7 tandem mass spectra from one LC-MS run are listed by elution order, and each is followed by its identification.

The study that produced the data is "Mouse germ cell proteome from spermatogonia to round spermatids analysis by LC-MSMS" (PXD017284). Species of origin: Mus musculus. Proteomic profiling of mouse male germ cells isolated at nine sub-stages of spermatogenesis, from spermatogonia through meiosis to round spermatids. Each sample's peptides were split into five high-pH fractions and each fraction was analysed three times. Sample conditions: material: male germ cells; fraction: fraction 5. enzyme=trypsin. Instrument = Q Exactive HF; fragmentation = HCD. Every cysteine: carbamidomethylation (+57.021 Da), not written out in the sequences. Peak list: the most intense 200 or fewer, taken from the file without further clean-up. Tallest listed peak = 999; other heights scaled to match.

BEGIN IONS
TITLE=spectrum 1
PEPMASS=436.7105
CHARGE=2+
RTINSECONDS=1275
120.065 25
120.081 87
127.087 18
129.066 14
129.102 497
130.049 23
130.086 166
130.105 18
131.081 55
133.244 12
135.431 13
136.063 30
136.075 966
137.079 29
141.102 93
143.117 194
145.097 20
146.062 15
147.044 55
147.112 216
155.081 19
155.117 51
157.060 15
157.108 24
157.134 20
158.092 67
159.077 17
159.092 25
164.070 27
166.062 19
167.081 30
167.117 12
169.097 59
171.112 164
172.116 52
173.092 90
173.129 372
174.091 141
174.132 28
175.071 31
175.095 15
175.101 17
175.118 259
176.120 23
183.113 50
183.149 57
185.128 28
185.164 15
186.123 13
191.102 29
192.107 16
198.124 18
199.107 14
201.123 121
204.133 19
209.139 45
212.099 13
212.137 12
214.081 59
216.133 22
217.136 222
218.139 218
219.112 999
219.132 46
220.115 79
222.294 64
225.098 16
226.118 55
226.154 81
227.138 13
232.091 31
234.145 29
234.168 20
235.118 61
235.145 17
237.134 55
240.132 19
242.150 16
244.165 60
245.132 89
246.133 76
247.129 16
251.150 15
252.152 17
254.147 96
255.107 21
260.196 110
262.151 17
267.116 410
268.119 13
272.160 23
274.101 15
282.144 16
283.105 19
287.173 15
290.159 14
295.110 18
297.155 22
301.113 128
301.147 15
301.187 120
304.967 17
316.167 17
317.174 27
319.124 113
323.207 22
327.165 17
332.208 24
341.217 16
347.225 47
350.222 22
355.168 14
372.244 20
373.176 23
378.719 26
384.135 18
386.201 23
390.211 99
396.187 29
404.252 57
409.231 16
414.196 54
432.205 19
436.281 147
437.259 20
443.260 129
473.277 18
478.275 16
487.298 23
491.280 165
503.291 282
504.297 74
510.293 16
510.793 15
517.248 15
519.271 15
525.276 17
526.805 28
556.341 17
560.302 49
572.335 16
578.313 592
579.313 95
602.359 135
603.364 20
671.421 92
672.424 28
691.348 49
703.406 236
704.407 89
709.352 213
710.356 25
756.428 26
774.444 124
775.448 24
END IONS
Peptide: YMSSGSLK
Match confidence: high
Chemical formula: C37H61N9O13S | Calculated mass: 871.4110 Da | Explained intensity: 34% | Backbone bonds with an ion: 7 of 7 | Neutral mass: 871.406 Da
What each peak is: y1-H2O 129.102 | y1-NH3 130.086 | y1-H2O iso1 130.105 | Y immonium 136.075 | Y immonium iso1 137.079 | y1 147.112 | internal SSG-H2O 214.081 | internal SSG 232.091 | y2 260.196 | a2 267.116 | a2 iso1 268.119 | b2 295.110 | internal SSGS 319.124 | y3 347.225 | y4 404.252 | y5 491.280 | y6-H2O 560.302 | y6 578.313 | y6 iso1 579.313 | y7-H2O 691.348 | y7 709.352 | y7 iso1 710.356

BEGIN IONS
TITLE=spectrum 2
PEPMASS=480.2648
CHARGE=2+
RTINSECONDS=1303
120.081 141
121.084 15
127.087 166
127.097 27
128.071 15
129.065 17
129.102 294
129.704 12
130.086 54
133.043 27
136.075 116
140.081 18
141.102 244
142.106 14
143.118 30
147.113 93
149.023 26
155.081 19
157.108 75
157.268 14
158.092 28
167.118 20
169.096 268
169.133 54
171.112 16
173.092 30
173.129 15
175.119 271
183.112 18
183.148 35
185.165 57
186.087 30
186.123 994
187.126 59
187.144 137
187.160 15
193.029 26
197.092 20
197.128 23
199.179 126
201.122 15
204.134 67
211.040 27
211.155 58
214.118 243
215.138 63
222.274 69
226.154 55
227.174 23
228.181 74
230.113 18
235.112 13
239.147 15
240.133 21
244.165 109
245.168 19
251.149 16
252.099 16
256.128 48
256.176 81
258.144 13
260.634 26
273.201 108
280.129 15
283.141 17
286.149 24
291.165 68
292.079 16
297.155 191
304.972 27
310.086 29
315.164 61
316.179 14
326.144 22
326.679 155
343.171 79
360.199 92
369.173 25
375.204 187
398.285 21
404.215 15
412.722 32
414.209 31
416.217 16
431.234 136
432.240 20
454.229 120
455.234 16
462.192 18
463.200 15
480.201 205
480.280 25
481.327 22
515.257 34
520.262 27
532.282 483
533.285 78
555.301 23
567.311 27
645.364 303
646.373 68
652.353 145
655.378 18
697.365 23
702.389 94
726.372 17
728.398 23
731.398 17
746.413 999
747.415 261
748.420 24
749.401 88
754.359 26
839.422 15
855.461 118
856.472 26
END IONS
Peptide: NVTITAGQR
Match confidence: high
Chemical formula: C39H70N14O14 | Calculated mass: 958.5196 Da | Explained intensity: 52% | Backbone bonds with an ion: 6 of 8 | Neutral mass: 958.515 Da
What each peak is: internal AG 129.065 | internal TA-H2O 155.081 | y1-H2O 157.108 | y1-NH3 158.092 | internal TA 173.092 | internal VT-CO 173.129 | y1 175.119 | internal VT-H2O 183.112 | internal GQ 186.087 | a2 186.123 | a2 iso1 187.126 | internal TI-CO 187.144 | b2-NH3 197.092 | internal TI-H2O 197.128 | internal VT 201.122 | b2 214.118 | internal TI 215.138 | internal TAG 230.113 | y2-NH3 286.149 | b3-H2O 297.155 | b3 315.164 | y3-NH3 343.171 | y3 360.199 | y4-NH3 414.209 | y4 431.234 | y4 iso1 432.240 | y5-NH3 515.257 | y5 532.282 | y5 iso1 533.285 | y6 645.364 | y6 iso1 646.373 | y7-H2O 728.398 | y7 746.413 | y7 iso1 747.415 | y7 iso2 748.420

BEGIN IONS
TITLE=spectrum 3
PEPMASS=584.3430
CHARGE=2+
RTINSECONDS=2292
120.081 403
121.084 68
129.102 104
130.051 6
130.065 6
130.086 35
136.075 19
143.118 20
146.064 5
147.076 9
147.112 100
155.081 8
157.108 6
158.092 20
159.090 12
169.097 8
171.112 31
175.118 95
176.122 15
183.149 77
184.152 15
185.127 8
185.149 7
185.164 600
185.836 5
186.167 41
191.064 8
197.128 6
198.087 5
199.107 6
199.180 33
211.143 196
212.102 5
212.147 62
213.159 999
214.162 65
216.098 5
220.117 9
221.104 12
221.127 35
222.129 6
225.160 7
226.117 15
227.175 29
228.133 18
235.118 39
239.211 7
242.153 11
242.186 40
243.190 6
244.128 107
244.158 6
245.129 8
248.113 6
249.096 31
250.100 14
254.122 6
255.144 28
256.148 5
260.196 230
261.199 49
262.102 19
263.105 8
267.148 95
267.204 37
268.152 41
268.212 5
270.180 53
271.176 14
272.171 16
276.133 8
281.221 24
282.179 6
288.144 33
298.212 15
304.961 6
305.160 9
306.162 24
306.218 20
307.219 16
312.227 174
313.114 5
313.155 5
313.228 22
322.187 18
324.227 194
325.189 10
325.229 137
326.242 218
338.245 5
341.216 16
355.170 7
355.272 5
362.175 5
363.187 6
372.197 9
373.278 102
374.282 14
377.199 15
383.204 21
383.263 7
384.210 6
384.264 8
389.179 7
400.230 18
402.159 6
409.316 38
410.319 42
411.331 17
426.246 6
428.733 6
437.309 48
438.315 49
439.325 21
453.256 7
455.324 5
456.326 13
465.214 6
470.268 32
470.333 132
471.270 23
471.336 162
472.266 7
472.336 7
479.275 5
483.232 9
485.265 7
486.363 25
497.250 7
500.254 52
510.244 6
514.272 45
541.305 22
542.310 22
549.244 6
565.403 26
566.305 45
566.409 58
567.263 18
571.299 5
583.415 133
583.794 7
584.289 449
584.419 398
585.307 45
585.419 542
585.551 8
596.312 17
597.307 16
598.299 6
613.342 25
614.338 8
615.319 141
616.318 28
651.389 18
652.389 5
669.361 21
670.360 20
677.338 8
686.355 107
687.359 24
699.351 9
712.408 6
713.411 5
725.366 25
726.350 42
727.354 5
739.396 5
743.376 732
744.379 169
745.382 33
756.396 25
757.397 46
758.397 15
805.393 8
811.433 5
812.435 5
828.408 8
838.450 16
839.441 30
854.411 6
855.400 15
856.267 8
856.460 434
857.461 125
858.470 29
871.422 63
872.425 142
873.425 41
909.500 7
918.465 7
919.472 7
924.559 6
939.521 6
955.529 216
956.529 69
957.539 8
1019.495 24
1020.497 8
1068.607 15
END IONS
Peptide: VLVLGATNRPQ
Match confidence: high
Chemical formula: C51H90N16O15 | Calculated mass: 1166.6772 Da | Explained intensity: 45% | Backbone bonds with an ion: 10 of 10 | Neutral mass: 1166.671 Da
What each peak is: y1-NH3 130.051 | internal LG-CO 143.118 | y1 147.076 | internal LG 171.112 | a2 185.164 | a2 iso1 186.167 | internal TN-H2O 198.087 | b2 213.159 | b2 iso1 214.162 | internal TN 216.098 | y2-H2O 226.117 | y2 244.128 | y2 iso1 245.129 | internal VLG 270.180 | b3 312.227 | b3 iso1 313.228 | internal LVL 326.242 | internal VLGA 341.216 | y7-H2O 2+ 363.187 | internal TNR 372.197 | y3-NH3 383.204 | internal LVLG 383.263 | y3-NH3 iso1 384.210 | y3 400.230 | y8 2+ 428.733 | y4-NH3 497.250 | y4 514.272 | y5-H2O 597.307 | y5 615.319 | y5 iso1 616.318 | y6 686.355 | y6 iso1 687.359 | y7-H2O 725.366 | y7-NH3 726.350 | y7-NH3 iso1 727.354 | y7 743.376 | y7 iso1 744.379 | y7 iso2 745.382 | y8-H2O 838.450 | y8-NH3 839.441 | y8 856.460 | y8 iso1 857.461 | y8 iso2 858.470 | b9 924.559 | y9 955.529 | y9 iso1 956.529 | y9 iso2 957.539 | y10 1068.607

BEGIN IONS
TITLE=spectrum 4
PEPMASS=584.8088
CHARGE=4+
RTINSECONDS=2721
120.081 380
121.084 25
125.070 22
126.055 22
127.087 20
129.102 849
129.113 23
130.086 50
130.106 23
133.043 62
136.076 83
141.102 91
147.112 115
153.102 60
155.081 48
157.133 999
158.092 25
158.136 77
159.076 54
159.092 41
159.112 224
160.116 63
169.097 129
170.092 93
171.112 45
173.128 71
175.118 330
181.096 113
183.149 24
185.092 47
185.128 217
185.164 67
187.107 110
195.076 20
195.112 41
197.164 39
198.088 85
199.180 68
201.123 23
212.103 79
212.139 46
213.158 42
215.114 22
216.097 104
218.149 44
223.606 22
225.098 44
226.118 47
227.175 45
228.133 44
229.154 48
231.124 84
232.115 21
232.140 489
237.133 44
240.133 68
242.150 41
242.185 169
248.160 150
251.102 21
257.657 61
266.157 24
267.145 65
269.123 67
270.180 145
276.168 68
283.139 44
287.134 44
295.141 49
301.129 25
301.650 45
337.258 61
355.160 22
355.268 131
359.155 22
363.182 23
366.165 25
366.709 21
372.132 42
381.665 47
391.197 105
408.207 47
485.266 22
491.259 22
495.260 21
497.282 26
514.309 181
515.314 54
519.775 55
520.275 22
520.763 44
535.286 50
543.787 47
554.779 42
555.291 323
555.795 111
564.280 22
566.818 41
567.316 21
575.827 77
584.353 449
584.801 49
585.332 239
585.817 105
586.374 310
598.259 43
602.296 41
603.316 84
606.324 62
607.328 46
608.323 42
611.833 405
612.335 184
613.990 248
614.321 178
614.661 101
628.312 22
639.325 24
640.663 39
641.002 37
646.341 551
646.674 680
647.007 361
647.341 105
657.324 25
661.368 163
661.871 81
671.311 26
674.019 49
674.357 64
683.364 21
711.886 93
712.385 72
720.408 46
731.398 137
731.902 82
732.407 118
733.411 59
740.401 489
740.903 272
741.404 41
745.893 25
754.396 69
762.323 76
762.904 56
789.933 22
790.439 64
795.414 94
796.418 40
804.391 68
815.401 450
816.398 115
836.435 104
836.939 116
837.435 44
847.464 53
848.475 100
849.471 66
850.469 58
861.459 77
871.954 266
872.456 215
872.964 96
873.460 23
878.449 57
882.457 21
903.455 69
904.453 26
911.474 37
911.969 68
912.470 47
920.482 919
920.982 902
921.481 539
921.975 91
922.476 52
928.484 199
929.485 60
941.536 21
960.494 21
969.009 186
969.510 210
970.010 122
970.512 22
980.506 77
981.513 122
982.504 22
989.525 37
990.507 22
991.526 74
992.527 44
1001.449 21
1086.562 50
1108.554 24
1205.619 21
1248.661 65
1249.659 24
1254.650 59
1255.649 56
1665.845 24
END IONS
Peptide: AIGGTPPAFNRPAPGAEFAPNKR
Match confidence: high
Chemical formula: C105H162N32O29 | Calculated mass: 2335.2185 Da | Explained intensity: 44% | Backbone bonds with an ion: 15 of 22 | Neutral mass: 2335.206 Da
What each peak is: F immonium 120.081 | F immonium iso1 121.084 | R immonium 129.113 | a2 157.133 | y1-NH3 158.092 | a2 iso1 158.136 | y1 175.118 | b2 185.128 | internal GGT-H2O 198.088 | internal GGT 216.097 | internal APG 226.118 | internal IGG 228.133 | b3 242.150 | y4 2+ 257.657 | internal APN 283.139 | internal PGAE 355.160 | y6 2+ 366.709 | y9 2+ 495.260 | y4-NH3 497.282 | y4 514.309 | y4 iso1 515.314 | y10 2+ 543.787 | y17 3+ 613.990 | y17 3+ iso1 614.321 | y17 3+ iso2 614.661 | y18 3+ 646.341 | y18 3+ iso1 646.674 | y18 3+ iso2 647.007 | y18 3+ iso3 647.341 | internal PPAFNR 683.364 | y14-NH3 2+ 754.396 | y14 2+ 762.904 | y15 2+ 836.435 | y15 2+ iso1 836.939 | y15 2+ iso2 837.435 | y7 861.459 | y16 2+ 871.954 | y16 2+ iso1 872.456 | y16 2+ iso2 872.964 | y16 2+ iso3 873.460 | b19-NH3 2+ 903.455 | y17-H2O 2+ 911.474 | b19 2+ 911.969 | b19 2+ iso1 912.470 | y17 2+ 920.482 | y17 2+ iso1 920.982 | y17 2+ iso2 921.481 | y17 2+ iso3 921.975 | b20 2+ 960.494 | y18 2+ 969.009 | y18 2+ iso1 969.510 | y18 2+ iso2 970.010 | y18 2+ iso3 970.512 | y10 1086.562 | y12 1254.650 | y12 iso1 1255.649

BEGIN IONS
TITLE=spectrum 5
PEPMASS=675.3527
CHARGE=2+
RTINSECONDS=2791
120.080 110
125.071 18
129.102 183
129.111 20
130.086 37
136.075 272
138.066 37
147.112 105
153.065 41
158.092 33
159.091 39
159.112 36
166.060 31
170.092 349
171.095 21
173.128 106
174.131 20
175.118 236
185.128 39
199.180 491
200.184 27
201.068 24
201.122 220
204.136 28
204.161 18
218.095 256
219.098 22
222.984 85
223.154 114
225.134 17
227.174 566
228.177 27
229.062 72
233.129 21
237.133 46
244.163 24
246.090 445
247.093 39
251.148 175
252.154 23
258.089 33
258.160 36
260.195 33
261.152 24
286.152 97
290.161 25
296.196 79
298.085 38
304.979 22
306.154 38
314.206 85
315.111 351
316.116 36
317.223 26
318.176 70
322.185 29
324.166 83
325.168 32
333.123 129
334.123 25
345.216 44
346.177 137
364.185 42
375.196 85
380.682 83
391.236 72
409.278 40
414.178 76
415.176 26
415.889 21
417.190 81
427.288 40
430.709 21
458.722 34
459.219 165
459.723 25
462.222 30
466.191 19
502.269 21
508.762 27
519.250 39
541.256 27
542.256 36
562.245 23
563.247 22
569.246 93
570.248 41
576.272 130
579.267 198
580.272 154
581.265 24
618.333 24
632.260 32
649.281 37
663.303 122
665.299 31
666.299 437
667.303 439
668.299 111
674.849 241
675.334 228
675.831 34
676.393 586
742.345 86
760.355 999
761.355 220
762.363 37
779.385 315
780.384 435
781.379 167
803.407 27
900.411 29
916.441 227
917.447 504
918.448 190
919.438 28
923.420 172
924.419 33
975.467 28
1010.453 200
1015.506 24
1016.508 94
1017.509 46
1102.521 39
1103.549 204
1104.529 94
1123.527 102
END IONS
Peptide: LLLSYPSGGSGGGGK
Match confidence: high
Chemical formula: C59H96N16O20 | Calculated mass: 1348.6987 Da | Explained intensity: 32% | Backbone bonds with an ion: 13 of 14 | Neutral mass: 1348.691 Da
What each peak is: y1-H2O 129.102 | y1-NH3 130.086 | Y immonium 136.075 | y1 147.112 | a2 199.180 | a2 iso1 200.184 | y2 204.136 | b2 227.174 | b2 iso1 228.177 | y3 261.152 | internal LLS-H2O 296.196 | internal LLS 314.206 | y4 318.176 | internal LSY-H2O 346.177 | internal LSY 364.185 | y5 375.196 | y10 2+ 380.682 | b4-H2O 409.278 | b4 427.288 | y6 462.222 | y7 519.250 | y8 576.272 | y9 663.303 | y10-H2O 742.345 | y10 760.355 | y10 iso1 761.355 | y10 iso2 762.363 | y11 923.420 | y11 iso1 924.419 | y12 1010.453 | y13 1123.527

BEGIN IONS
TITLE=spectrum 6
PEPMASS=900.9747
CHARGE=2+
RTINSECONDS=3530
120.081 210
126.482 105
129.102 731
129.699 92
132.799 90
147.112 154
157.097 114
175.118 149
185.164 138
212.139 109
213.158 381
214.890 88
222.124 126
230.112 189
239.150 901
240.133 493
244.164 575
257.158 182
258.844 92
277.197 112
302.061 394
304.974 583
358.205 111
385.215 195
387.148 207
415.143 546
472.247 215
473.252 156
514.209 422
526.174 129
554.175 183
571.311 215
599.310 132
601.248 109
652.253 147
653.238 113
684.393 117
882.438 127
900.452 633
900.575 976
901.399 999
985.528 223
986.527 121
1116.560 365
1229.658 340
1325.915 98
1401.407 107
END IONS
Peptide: QKQWLMTEALVNNPK with an M+1 precursor
Match confidence: high
Chemical formula: C80H130N22O23S | Calculated mass: 1798.9400 Da | Explained intensity: 42% | Backbone bonds with an ion: 11 of 14 | Neutral mass: 1799.935 Da (M+1 peak)
What each peak is: y1-H2O 129.102 | y1 147.112 | internal LV-CO 185.164 | internal LV 213.158 | b2-H2O 239.150 | b2-NH3 240.133 | y2 244.164 | b2 257.158 | y3 358.205 | b3 385.215 | y4 472.247 | y5 571.311 | b5 684.393 | y9 985.528 | y9 iso1 986.527 | b9 1116.560 | y11 1229.658

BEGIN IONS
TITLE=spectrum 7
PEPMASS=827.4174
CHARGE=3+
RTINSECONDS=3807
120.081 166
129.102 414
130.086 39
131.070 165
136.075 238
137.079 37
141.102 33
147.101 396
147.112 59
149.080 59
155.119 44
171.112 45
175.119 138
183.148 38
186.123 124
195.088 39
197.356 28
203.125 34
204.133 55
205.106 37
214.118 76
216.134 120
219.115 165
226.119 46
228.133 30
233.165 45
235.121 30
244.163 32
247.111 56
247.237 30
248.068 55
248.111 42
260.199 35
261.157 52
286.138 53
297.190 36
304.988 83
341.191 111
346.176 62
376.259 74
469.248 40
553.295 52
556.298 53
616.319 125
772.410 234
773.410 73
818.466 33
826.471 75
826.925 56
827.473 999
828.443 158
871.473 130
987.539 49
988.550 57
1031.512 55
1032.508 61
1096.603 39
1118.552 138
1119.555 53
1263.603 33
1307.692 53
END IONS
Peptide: SKGPAVGIDLGTTYSCVGVFQHGK with an M+2 precursor
Match confidence: fairly high
Chemical formula: C109H172N30O34S | Calculated mass: 2477.2373 Da | Explained intensity: 42% | Backbone bonds with an ion: 11 of 23 | Neutral mass: 2479.230 Da (M+2 peak)
What each peak is: F immonium 120.081 | y1-H2O 129.102 | y1-NH3 130.086 | Y immonium 136.075 | Y immonium iso1 137.079 | y1 147.112 | y2-H2O 186.123 | y2 204.133 | b2 216.134 | internal GPA 226.119 | internal AVG 228.133 | internal GID 286.138 | y3 341.191 | y4 469.248 | internal PAVGID 553.295 | y5 616.319 | y7 772.410 | y7 iso1 773.410 | y8 871.473 | y9 1031.512 | y9 iso1 1032.508 | b12 1096.603 | y10 1118.552 | y10 iso1 1119.555 | y11-H2O 1263.603